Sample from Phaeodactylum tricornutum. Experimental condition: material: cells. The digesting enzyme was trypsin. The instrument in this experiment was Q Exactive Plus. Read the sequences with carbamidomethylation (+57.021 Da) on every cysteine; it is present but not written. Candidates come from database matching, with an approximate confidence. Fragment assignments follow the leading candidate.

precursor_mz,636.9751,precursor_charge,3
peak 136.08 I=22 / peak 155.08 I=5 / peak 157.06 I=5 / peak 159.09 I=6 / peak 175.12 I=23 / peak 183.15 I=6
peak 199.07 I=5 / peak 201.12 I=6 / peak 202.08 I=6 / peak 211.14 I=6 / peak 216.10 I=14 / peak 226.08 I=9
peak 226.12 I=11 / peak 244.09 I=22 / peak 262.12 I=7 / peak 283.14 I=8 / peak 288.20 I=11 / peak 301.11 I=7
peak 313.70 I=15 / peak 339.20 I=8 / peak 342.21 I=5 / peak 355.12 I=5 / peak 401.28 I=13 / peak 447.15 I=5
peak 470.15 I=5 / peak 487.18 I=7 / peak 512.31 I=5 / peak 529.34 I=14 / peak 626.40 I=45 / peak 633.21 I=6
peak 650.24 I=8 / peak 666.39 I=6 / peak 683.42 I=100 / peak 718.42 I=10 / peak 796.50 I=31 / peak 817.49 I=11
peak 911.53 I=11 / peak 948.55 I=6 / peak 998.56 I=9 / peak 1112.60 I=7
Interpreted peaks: {"175.12": "y1 +R", "288.20": "y2 +L", "401.28": "y3 +I", "529.34": "y4 +Q", "626.40": "y5 +P", "313.70": "y5^2", "683.42": "y6 +G", "342.21": "y6^2", "796.50": "y7 +I", "911.53": "y8 +D", "998.56": "y9 +S", "1112.60": "y10 +N", "244.09": "b2 +NE", "301.11": "b3 +G", "487.18": "b5 +AD", "650.24": "b6 +Y", "512.31": "y4-NH3", "666.39": "y6-NH3", "226.08": "b2-H2O", "355.12": "b4-NH3", "470.15": "b5-NH3", "633.21": "b6-NH3", "216.10": "a2", "155.08": "internal-GP", "202.08": "internal-NS", "226.12": "internal-PQ", "262.12": "internal-FN", "283.14": "internal-GPQ", "339.20": "internal-PQI", "136.08": "Imm-Y"}
Possible identities:
1. NEGADYFNSDIGPQILR - 0.99
Modified residues: none; Elemental formula: C83H125N23O29; Calculated mass: 1907.9014 Da; Precursor mass error: +1.1 ppm; Explained intensity: 87%; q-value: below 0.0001; Protein match: Ribulose bisphosphate carboxylase large chain (rbcL, Q9TK52); Residues: 435-451; Measured neutral mass: 1907.903 Da; Residues the ladder does not order: N1-E2, A4-D5